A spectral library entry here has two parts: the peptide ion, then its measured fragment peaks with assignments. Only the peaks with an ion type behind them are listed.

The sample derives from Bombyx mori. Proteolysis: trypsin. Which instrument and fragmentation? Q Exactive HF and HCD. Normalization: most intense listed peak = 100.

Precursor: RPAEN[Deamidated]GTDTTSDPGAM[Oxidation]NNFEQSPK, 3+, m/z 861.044
129.102 23 y1-H2O+
147.113 13 y1+
155.082 11 int PG
226.119 11 int PGA
244.166 30 y2+
331.199 21 y3+
454.241 8 b4+
459.257 8 y4+
513.729 10 b10-H2O++
569.269 23 b5+
588.300 9 y5+
623.764 14 b12++
636.307 11 y12-CH4SO++
659.794 8 y12-NH3++
668.305 100 y12++
725.819 8 y13++
727.333 7 b7+
735.369 10 y6+
809.835 7 b16++
842.365 22 b8+
855.038 10 p-H2O+++
855.373 25 p-NH3+++
925.399 7 b9-H2O+
943.413 12 b9+
963.456 19 y8+
1044.462 9 b10+
1110.491 16 y9+
1131.496 10 b11+
1174.551 8 y11-CH4SO+
1228.510 11 b12-H2O+
1238.550 10 y11+
1246.521 98 b12+
1271.606 10 y12-CH4SO+
1335.602 23 y12+
Confidence: confident, 98%

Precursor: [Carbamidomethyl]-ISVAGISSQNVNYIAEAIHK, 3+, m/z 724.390
129.102 7 y1-H2O+
130.087 3 y1-NH3+
136.076 14 immonium Y
143.118 100 a1+
147.113 5 y1+
171.113 3 b1+
185.129 4 int IA
186.124 3 int NV-CO
187.108 2 int SV
214.118 2 int NV
216.098 4 int SQ
228.135 4 int VAG
230.150 12 a2+
240.135 30 b2-H2O+
243.110 3 int QN
258.145 28 b2+
266.162 6 y2-H2O+
284.173 16 y2+
315.167 3 int SVAG
330.142 2 int SQN
339.203 30 b3-H2O+
357.214 5 b3+
397.256 4 y3+
417.174 3 int SSQN
428.251 13 b4+
468.293 7 y4+
485.273 16 b5+
570.362 3 a6+
597.338 5 y5+
598.357 10 b6+
667.380 2 b7-H2O+
668.374 20 y6+
685.390 4 b7+
718.717 3 p-NH3+++
743.888 4 y13++
781.458 15 y7+
787.404 13 y14++
843.945 4 y15++
872.457 20 y16++
899.468 2 y17-NH3++
907.975 26 y17++
944.522 11 y8+
949.001 2 y18-NH3++
957.510 26 y18++
1001.026 12 y19++
1014.523 3 b10+
1041.545 3 y9-NH3+
1058.566 26 y9+
1157.634 7 y10+
1271.678 9 y11+
1486.766 3 y13+
1573.799 5 y14+
Confidence: fairly confident, 85%